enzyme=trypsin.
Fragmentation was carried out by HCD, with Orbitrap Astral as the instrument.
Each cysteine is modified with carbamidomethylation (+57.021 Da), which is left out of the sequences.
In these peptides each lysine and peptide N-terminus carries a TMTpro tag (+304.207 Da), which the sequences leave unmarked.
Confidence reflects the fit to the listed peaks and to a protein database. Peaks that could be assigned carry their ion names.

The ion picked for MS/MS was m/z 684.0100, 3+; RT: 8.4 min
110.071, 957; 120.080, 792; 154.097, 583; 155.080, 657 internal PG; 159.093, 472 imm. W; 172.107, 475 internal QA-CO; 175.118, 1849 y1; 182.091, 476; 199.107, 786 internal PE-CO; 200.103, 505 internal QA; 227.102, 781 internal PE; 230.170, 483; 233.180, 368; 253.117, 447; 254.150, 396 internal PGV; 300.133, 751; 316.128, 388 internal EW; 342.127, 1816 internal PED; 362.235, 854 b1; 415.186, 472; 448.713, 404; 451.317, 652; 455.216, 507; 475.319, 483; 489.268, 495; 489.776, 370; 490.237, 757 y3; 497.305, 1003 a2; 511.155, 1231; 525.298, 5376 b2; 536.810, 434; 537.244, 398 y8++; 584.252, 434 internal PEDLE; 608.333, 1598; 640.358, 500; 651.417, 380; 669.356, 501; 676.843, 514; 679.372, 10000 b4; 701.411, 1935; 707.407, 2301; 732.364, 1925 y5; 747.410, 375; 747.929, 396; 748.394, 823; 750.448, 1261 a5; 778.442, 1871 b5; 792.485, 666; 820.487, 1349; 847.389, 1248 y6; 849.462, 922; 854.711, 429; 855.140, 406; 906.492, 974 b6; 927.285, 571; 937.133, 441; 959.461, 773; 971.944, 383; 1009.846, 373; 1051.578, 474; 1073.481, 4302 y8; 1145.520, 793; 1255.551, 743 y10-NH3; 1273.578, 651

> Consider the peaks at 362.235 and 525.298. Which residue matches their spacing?
The match is tyrosine (Y): gap 163.063, residue mass 163.063.

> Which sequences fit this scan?
  GYPGVQAPEDLEWER - 99%

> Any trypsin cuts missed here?
None.

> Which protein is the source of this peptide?
Secretogranin-1 (CHGB, P05060), residues 347 to 361.

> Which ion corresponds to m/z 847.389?
For m/z 847.389, the assignment is y6: the last 6 residues (DLEWER), charge 1+.